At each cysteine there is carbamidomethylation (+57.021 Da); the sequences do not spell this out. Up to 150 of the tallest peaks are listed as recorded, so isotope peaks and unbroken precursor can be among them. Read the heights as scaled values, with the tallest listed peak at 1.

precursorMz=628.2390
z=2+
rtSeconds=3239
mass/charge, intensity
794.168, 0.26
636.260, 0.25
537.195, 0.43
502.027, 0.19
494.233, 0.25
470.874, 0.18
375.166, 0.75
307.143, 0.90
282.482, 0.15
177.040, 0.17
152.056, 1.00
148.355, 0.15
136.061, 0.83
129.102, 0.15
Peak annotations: 129.102 is y1-H2O; 307.143 is y2; 375.166 is b4-H3PO4; 537.195 is y4; 636.260 is y5
First choice: (pyro)-QPS(ph)PFVDDCK (0.90)
Molecular formula: C51H75N12O21PS
Mass error: +0.5 ppm
Matched intensity: 44%
Cleavages seen: 3 of 9
Protein: RNA-binding protein 20 (RBM20, Q5T481)
Protein's organism: Homo sapiens
Precursor neutral mass: 1254.463 Da
Stretches of unproven order: Q1-F5, C9-K10

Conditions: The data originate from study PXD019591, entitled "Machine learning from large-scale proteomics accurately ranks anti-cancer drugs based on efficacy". The sample is from Homo sapiens. Proteins were cut into peptides with trypsin. The instrument was Q Exactive Plus.